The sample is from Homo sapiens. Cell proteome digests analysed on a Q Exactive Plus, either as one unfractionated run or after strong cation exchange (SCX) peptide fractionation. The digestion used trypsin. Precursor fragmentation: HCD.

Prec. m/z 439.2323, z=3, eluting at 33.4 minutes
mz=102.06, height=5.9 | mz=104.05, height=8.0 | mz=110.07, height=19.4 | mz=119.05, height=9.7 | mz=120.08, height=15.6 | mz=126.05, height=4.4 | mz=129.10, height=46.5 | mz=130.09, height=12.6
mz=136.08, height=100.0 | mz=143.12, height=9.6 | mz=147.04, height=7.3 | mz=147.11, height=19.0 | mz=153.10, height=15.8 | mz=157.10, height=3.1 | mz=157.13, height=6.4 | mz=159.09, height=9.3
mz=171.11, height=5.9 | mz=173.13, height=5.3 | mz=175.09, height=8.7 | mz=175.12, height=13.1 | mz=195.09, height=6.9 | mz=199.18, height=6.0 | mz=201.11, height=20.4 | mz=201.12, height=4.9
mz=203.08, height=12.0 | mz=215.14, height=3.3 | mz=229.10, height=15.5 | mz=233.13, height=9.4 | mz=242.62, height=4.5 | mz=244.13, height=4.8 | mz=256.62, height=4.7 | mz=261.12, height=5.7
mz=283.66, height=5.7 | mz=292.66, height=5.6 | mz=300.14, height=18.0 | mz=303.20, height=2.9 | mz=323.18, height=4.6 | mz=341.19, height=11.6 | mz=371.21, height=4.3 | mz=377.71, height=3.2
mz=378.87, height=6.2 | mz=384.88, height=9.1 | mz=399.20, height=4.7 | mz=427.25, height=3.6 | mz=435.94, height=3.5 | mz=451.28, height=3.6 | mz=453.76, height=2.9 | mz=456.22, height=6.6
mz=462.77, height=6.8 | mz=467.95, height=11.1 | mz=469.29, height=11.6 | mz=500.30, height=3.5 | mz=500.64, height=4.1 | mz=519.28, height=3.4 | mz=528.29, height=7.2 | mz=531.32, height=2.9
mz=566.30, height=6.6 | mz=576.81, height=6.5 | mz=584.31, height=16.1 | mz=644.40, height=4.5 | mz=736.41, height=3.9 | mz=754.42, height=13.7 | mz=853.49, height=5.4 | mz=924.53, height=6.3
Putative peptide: YPMAVGLN(deam)KGHK
Assignment confidence: near certain
Modified residues: deamidation on N8; Share of listed intensity explained: 71%; Bond coverage: 9 of 11; Protein match: Large ribosomal subunit protein eL36 (RPL36, Q9Y3U8); Position in protein: 5-16; Neutral mass: 1314.675 Da; Order taken from the database: G6-L7, G10-H11
Peak labels:
mz=102.06, height=5.9, ann=? | mz=104.05, height=8.0, ann=immonium M | mz=110.07, height=19.4, ann=immonium H | mz=119.05, height=9.7, ann=? | mz=120.08, height=15.6, ann=? | mz=126.05, height=4.4, ann=? | mz=129.10, height=46.5, ann=y1-H2O | mz=130.09, height=12.6, ann=y1-NH3
mz=136.08, height=100.0, ann=immonium Y | mz=143.12, height=9.6, ann=internal-AV-CO | mz=147.04, height=7.3, ann=? | mz=147.11, height=19.0, ann=y1 | mz=153.10, height=15.8, ann=? | mz=157.10, height=3.1, ann=internal-VG | mz=157.13, height=6.4, ann=? | mz=159.09, height=9.3, ann=?
mz=171.11, height=5.9, ann=internal-AV | mz=173.13, height=5.3, ann=? | mz=175.09, height=8.7, ann=internal-MA-CO | mz=175.12, height=13.1, ann=? | mz=195.09, height=6.9, ann=internal-GH | mz=199.18, height=6.0, ann=? | mz=201.11, height=20.4, ann=internal-PM-CO | mz=201.12, height=4.9, ann=?
mz=203.08, height=12.0, ann=internal-MA | mz=215.14, height=3.3, ann=? | mz=229.10, height=15.5, ann=internal-PM | mz=233.13, height=9.4, ann=a2 | mz=242.62, height=4.5, ann=? | mz=244.13, height=4.8, ann=internal-N(deam)K | mz=256.62, height=4.7, ann=? | mz=261.12, height=5.7, ann=b2
mz=283.66, height=5.7, ann=? | mz=292.66, height=5.6, ann=y5^2+ | mz=300.14, height=18.0, ann=internal-PMA | mz=303.20, height=2.9, ann=? | mz=323.18, height=4.6, ann=y3-H2O | mz=341.19, height=11.6, ann=y3 | mz=371.21, height=4.3, ann=? | mz=377.71, height=3.2, ann=y7^2+
mz=378.87, height=6.2, ann=? | mz=384.88, height=9.1, ann=y11^3+ | mz=399.20, height=4.7, ann=internal-PMAV | mz=427.25, height=3.6, ann=y8^2+ | mz=435.94, height=3.5, ann=? | mz=451.28, height=3.6, ann=y4-H2O | mz=453.76, height=2.9, ann=? | mz=456.22, height=6.6, ann=internal-PMAVG
mz=462.77, height=6.8, ann=y9^2+ | mz=467.95, height=11.1, ann=? | mz=469.29, height=11.6, ann=y4 | mz=500.30, height=3.5, ann=? | mz=500.64, height=4.1, ann=? | mz=519.28, height=3.4, ann=? | mz=528.29, height=7.2, ann=y10^2+ | mz=531.32, height=2.9, ann=?
mz=566.30, height=6.6, ann=? | mz=576.81, height=6.5, ann=y11^2+ | mz=584.31, height=16.1, ann=y5 | mz=644.40, height=4.5, ann=? | mz=736.41, height=3.9, ann=? | mz=754.42, height=13.7, ann=y7 | mz=853.49, height=5.4, ann=y8 | mz=924.53, height=6.3, ann=y9